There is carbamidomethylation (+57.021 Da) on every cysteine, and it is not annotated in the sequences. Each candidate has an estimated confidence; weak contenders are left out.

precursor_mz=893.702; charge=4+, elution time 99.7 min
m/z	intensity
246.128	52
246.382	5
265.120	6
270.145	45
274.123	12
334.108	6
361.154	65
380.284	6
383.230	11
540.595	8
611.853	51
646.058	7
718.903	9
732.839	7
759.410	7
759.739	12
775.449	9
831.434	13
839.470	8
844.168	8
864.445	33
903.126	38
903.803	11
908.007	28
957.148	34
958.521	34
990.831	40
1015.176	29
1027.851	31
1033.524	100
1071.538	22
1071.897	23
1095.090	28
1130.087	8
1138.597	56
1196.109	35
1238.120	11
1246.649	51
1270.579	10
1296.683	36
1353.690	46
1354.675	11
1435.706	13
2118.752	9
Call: SLCIGATYDVTDSCITHQIVDRPGQQTPIIGR (prob. 99%)
Modified residues: only the fixed ones | Molecular formula: C151H247N45O51S2 | Calculated monoisotopic mass: 3570.7559 Da | Neutral mass: 3570.779 Da
Marked peaks: 246.128 int(LC-CO), 265.120 int(TY), 274.123 int(LC), 361.154 b3, 611.853 y11^2, 718.903 y13^2, 759.410 y20^3, 759.739 y20^3+i, 775.449 y14^2, 831.434 y22^3, 839.470 y15^2, 864.445 y23^3, 908.007 y16^2, 957.148 y25^3, 958.521 y17^2, 990.831 y26^3, 1033.524 y28^3, 1095.090 y19^2, 1130.087 y20-NH3^2, 1138.597 y20^2, 1196.109 y21^2, 1238.120 y22-NH3^2, 1246.649 y22^2, 1353.690 y24^2

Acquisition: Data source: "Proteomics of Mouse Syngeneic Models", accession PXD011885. In terms of species, the sample is from Mus musculus. Ten commonly used mouse syngeneic tumor models were characterised by proteomics, alongside genomics and transcriptomics, to compare them with human tumors for immuno-oncology model selection. Cells grown in vitro and tumors grown in immunocompetent strain-matched mice were split into membrane-enriched and soluble fractions. These runs are membrane fractions, one per model. Sample conditions: strain: A20; tumor type: B cell lymphoma; extract: membrane-enriched fraction. The digesting enzyme was trypsin. Tandem mass spectra were obtained on Q Exactive by means of HCD fragmentation.